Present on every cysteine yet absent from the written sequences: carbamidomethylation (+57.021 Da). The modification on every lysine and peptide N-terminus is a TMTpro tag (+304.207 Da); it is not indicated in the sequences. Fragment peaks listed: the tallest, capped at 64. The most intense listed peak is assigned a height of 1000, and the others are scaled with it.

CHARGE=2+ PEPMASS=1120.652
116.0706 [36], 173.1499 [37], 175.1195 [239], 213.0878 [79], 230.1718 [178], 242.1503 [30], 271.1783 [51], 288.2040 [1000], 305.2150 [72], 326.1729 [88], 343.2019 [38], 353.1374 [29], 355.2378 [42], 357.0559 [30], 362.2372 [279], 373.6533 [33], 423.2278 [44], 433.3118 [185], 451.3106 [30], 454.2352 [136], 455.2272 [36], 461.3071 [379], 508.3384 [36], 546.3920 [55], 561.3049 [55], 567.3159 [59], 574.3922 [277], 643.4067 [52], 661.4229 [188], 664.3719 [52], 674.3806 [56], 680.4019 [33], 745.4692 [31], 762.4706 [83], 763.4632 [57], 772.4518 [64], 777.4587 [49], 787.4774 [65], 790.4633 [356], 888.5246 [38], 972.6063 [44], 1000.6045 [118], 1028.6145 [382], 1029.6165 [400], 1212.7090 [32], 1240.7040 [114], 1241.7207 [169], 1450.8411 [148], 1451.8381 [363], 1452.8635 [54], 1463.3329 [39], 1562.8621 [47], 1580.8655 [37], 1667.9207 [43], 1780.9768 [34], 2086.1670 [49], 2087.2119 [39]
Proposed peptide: GVLSEPLPDLQLLTGDIR, 99%
Mods: only the fixed ones
Elemental formula: C94[13C]7H171N23[15N]2O31
Theoretical neutral mass: 2239.2748 Da
Bonds covered: 12 of 17
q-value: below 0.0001
Order not fixed by the main ion series: P6-L7, P8-D9, L10-Q11, T14-D16
Identified fragments:
ion	m/z
y2	288.20
y9 M+1	1029.62
y9	1028.61
b2	461.31
b5	790.46
b1	362.24
b3	574.39
y1	175.12
b4	661.42
a2	433.31
y13	1450.84
internal-PDLQ	454.24
b7	1000.60
y11	1240.70
internal-LPD	326.17
a5	762.47
internal-PD	213.09
cleaved tag	305.22
y7	787.48
b5-H2O	772.45
internal-PDLQL	567.32
y6	674.38
y5	561.30
a3	546.39
b4-H2O	643.41
internal-PLPDLQ	664.37
y2-NH3	271.18
y14-NH3	1562.86
a7	972.61
internal-PLPD	423.23
internal-LQL	355.24
internal-PDLQLL	680.40
internal-LQ	242.15

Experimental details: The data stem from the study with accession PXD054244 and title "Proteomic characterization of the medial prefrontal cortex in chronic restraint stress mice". Sample organism: Mus musculus. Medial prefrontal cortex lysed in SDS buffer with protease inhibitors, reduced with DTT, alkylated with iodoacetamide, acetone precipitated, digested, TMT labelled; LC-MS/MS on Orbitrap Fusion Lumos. Conditions of this sample: material: medial prefrontal cortex. Protein cleavage by trypsin. Instrument | Orbitrap Fusion Lumos.